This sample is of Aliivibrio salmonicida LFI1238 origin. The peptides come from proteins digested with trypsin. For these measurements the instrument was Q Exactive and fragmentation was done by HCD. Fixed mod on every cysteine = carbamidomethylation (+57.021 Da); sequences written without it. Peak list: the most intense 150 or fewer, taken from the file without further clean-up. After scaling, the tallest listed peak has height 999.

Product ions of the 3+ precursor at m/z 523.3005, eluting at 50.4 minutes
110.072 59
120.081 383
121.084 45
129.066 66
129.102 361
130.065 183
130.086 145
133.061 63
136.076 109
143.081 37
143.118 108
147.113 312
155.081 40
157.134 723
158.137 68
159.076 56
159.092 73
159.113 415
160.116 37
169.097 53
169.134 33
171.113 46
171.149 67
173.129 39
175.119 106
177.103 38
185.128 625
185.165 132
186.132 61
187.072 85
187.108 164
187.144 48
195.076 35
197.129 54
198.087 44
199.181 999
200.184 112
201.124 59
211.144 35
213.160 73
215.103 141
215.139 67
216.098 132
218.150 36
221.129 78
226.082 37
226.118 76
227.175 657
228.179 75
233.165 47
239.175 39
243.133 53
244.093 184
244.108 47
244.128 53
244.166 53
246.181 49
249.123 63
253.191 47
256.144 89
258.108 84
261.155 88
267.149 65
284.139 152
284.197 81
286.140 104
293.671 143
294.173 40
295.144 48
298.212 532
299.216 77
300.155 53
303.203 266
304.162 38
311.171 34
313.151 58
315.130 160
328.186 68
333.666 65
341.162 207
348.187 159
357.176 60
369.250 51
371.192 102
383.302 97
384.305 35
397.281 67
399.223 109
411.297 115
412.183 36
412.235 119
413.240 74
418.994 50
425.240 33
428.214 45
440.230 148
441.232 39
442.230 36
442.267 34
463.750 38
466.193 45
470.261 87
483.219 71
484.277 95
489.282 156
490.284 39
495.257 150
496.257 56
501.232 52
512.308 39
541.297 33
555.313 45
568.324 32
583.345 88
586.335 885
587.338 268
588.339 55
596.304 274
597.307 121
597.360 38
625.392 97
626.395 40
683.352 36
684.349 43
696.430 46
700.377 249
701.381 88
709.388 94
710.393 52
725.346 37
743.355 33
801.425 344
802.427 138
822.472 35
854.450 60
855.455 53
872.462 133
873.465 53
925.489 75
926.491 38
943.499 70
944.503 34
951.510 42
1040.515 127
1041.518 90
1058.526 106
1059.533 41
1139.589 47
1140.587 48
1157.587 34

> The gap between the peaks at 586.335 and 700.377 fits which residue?
That is a gap of 114.042, so it matches asparagine (N) (residue mass 114.043).

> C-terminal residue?
The residue is lysine (K).

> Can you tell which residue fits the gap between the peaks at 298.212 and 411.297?
The gap amounts to 113.085; the matching residue is leucine or isoleucine (L/I) at residue mass 113.084.

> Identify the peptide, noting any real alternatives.
LLAIVDAATNPWGVK
Assignment confidence: 99%

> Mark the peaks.
199.181 a2, 586.335 y5, 157.134 int(LA-CO), 227.175 b2, 185.128 int(LA), 298.212 b3, 129.102 y1-H2O, 801.425 y7, 147.113 y1, 587.338 y5 13C, 303.203 y3, 700.377 y6, 341.162 int(PWG), 187.108 int(VD-CO), 489.282 y4, 284.139 int(PW), 440.230 int(PWGV), 130.086 y1-NH3, 293.671 y5++, 215.103 int(VD), 802.427 y7 13C, 872.462 y8, 185.165 int(IV-CO), 216.098 int(TN), 1040.515 y10-H2O, 411.297 b4, 200.184 a2 13C, 399.223 int(AIVD), 1058.526 y10, 286.140 int(VDA), 625.392 b6, 383.302 a4, 1041.518 y10-H2O 13C, 256.144 int(PW-CO), 701.381 y6 13C, 187.072 int(DA), 258.108 int(DAA), 284.197 int(AIV), 299.216 b3 13C, 226.118 int(AAT-H2O), 925.489 y9-H2O, 228.179 b2 13C, 213.160 int(IV), 159.092 immonium W, 943.499 y9, 158.137 int(LA-CO) 13C, 328.186 int(IVD), 397.281 int(LAIV), 186.132 int(LA) 13C, 357.176 int(VDAA), 854.450 y8-H2O, 313.151 int(TNP), 159.076 int(DA-CO), 588.339 y5 13C2, 244.128 int(AAT), 873.465 y8 13C, 855.455 y8-H2O 13C, 246.181 y2, 1140.587 y11-H2O 13C, 1139.589 y11-H2O, 244.108 int(WG), 696.430 b7, 198.087 int(TN-H2O), 1059.533 y10 13C, 294.173 y5++ 13C, 626.395 b6 13C, 490.284 y4 13C, 441.232 int(PWGV) 13C, 926.491 y9-H2O 13C, 143.081 int(AA), 683.352 y6-NH3, 384.305 a4 13C, 944.503 y9 13C, 1157.587 y11

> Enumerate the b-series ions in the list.
b2, b3, b4, b6 and b7.

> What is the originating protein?
Protein QmcA (VSAL_II0280, B6EQQ6), residues 143 to 157.